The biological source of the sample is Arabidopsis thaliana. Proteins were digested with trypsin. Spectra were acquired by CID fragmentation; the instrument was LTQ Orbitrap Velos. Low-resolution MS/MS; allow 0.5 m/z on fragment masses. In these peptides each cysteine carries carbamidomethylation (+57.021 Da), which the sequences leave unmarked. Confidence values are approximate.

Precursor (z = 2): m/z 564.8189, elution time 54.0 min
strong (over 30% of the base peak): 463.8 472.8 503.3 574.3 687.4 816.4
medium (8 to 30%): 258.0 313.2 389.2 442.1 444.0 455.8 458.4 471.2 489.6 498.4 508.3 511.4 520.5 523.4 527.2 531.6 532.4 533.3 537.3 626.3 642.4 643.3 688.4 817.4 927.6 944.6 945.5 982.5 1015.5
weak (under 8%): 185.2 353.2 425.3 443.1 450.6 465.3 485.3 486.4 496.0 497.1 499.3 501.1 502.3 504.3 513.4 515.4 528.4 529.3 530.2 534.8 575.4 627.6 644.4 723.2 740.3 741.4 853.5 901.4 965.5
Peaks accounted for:
y3 389.2
y4 503.3
y5 574.3
y6 687.4
y7 816.4
y8 944.6
y8^2+ 472.8
y9 1015.5
y9^2+ 508.3
b2 185.2
b3 313.2
b4 442.1
b6 626.3
b7 740.3
b8 853.5
b9 982.5
y4-H2O 485.3
y8-H2O^2+ 463.8
b4-NH3 425.3
b5-H2O 537.3
b9-NH3 965.5
b4 iso1 443.1
y4 iso1 504.3
y5 iso1 575.4
y6 iso1 688.4
y7 iso1 817.4
y8 iso1 945.5
ID: IAQEIANLEK
P(correct): 0.99
PTMs: none | Error: +4.1 ppm | Share of listed intensity explained: 63% | Bonds covered: 9 of 9 | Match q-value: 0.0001 | Neutral mass: 1127.623 Da